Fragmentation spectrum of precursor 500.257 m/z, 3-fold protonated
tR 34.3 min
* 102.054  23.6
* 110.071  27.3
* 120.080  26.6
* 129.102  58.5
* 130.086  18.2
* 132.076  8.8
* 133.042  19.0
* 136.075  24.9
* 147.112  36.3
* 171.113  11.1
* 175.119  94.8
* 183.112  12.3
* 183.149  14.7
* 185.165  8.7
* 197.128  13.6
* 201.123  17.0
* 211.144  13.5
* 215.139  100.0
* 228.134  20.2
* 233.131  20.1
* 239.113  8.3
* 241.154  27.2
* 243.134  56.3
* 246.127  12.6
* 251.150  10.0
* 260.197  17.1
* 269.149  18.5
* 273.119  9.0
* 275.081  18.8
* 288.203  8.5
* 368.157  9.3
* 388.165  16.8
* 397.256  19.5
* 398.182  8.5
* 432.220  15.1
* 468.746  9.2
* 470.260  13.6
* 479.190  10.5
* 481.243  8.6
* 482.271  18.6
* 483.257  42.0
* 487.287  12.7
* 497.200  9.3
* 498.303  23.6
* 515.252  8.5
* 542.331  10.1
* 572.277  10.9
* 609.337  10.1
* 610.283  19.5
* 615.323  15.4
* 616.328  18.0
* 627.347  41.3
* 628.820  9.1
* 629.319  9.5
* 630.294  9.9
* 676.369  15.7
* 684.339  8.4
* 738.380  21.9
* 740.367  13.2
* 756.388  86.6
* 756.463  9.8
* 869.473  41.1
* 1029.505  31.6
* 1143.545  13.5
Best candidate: LELNC[Carbamidomethyl]LEETHLK
ID confidence: almost certain, 99%
Formula: C64H107N17O22S
Measured neutral mass: 1497.749 Da
Order not fixed by the main ion series: L1-E2
Peak annotations:
* 102.054  23.6 imm(E)
* 110.071  27.3 imm(H)
* 120.080  26.6 unknown
* 129.102  58.5 y1-H2O
* 130.086  18.2 y1-NH3
* 132.076  8.8 unknown
* 133.042  19.0 imm(C(cam))
* 136.075  24.9 unknown
* 147.112  36.3 y1
* 171.113  11.1 unknown
* 175.119  94.8 unknown
* 183.112  12.3 unknown
* 183.149  14.7 unknown
* 185.165  8.7 unknown
* 197.128  13.6 unknown
* 201.123  17.0 unknown
* 211.144  13.5 unknown
* 215.139  100.0 a2
* 228.134  20.2 internal-LN
* 233.131  20.1 unknown
* 239.113  8.3 internal-TH
* 241.154  27.2 unknown
* 243.134  56.3 b2
* 246.127  12.6 unknown
* 251.150  10.0 internal-HL
* 260.197  17.1 y2
* 269.149  18.5 unknown
* 273.119  9.0 unknown
* 275.081  18.8 internal-NC[Carbamidomethyl]
* 288.203  8.5 unknown
* 368.157  9.3 internal-ETH
* 388.165  16.8 internal-LNC[Carbamidomethyl]
* 397.256  19.5 y3
* 398.182  8.5 unknown
* 432.220  15.1 unknown
* 468.746  9.2 unknown
* 470.260  13.6 b4
* 479.190  10.5 unknown
* 481.243  8.6 internal-ETHL
* 482.271  18.6 unknown
* 483.257  42.0 unknown
* 487.287  12.7 unknown
* 497.200  9.3 internal-EETH
* 498.303  23.6 y4
* 515.252  8.5 y8(2+)
* 542.331  10.1 unknown
* 572.277  10.9 y9(2+)
* 609.337  10.1 y5-H2O
* 610.283  19.5 unknown
* 615.323  15.4 unknown
* 616.328  18.0 unknown
* 627.347  41.3 y5
* 628.820  9.1 y10(2+)
* 629.319  9.5 y10(2+) M+1
* 630.294  9.9 b5
* 676.369  15.7 unknown
* 684.339  8.4 y11-H2O(2+)
* 738.380  21.9 y6-H2O
* 740.367  13.2 unknown
* 756.388  86.6 y6
* 756.463  9.8 unknown
* 869.473  41.1 y7
* 1029.505  31.6 y8
* 1143.545  13.5 y9

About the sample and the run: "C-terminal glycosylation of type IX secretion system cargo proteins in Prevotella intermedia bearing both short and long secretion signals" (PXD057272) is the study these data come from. This sample is of Prevotella intermedia ATCC 25611 = DSM 20706 origin. Sample conditions: strain: ATCC 25611; medium: brain-heart infusion and tryptic soy broth with hemin, vitamin K and cysteine; time: 24 h growth. The digesting enzyme was trypsin. Spectra were acquired on Orbitrap Fusion Lumos.